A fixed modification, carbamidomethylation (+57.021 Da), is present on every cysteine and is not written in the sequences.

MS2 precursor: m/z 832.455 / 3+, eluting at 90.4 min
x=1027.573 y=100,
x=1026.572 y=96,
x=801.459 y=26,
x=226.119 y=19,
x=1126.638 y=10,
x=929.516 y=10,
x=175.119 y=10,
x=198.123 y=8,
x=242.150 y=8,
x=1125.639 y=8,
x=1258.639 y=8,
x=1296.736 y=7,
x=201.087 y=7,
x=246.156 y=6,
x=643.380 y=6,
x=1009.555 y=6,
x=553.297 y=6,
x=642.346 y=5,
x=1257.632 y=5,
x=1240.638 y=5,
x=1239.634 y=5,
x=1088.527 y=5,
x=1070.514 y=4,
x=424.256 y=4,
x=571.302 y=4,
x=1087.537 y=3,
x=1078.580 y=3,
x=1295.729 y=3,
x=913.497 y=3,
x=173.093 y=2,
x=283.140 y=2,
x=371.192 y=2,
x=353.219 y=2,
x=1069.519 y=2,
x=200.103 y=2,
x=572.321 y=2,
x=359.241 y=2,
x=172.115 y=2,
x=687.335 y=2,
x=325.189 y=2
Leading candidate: AVAESLAGSETALGIVPQGTGNLLAR
Probability correct: 0.99
Chemical formula: C107H183N31O37; Theoretical neutral mass: 2494.3391 Da; Share of listed intensity explained: 86%; Bonds covered: 12 of 25; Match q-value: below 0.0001; Residues the ladder does not order: A1-A3, S5-A7, G8-A12, L13-G14, G19-L23
Marked peaks: internal-TA = 173.093, y1 = 175.119, internal-PQ-CO = 198.123, internal-AE = 201.087, internal-PQ = 226.119, b3 = 242.150, y2 = 246.156, internal-PQG = 283.140, internal-VPQ = 325.189, y3 = 359.241, b4 = 371.192, b6-H2O = 553.297, b7 = 642.346, y8 = 801.459, y9 = 929.516, y10 = 1026.572, y10 isotope = 1027.573, b12-H2O = 1069.519, b12 = 1087.537, y11 = 1125.639, y11 isotope = 1126.638, b14-H2O = 1239.634, b14-H2O isotope = 1240.638, b14 = 1257.632, b14 isotope = 1258.639

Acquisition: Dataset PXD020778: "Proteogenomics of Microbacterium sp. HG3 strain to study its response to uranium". Origin (species): Microbacterium sp. Recorded for this sample: strain: HG3. The proteins were cleaved with trypsin. Recorded on Q Exactive HF.